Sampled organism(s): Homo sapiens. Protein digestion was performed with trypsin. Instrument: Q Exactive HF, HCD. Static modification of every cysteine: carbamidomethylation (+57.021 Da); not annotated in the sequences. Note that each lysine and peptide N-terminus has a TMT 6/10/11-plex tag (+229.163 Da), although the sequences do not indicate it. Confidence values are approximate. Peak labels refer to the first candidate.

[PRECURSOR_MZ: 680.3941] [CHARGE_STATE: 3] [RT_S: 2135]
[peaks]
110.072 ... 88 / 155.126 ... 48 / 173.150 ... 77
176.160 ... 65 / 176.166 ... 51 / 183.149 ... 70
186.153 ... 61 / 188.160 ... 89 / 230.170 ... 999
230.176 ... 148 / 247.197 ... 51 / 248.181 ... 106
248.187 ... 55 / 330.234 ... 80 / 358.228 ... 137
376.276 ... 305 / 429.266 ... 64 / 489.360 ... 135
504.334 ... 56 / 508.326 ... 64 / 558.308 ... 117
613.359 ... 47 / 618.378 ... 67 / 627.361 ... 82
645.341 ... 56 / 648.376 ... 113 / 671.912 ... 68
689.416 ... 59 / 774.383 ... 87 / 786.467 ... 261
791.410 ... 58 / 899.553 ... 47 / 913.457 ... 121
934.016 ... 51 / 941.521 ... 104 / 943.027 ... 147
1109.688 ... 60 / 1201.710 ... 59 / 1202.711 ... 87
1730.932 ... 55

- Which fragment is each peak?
  376.276 (y1 +K); 504.334 (y2 +Q); 618.378 (y3 +N); 689.416 (y4 +A); 786.467 (y5 +P); 899.553 (y6 +L); 1109.688 (y8 +PI); 358.228 (b1 +Q); 429.266 (b2 +A); 558.308 (b3 +E); 645.341 (b4 +S); 774.383 (b5 +E); 627.361 (b9++); 913.457 (b6-NH3); 330.234 (a1); 230.170 (cleaved tag)

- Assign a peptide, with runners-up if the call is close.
    QAESERPILPANQK [99%]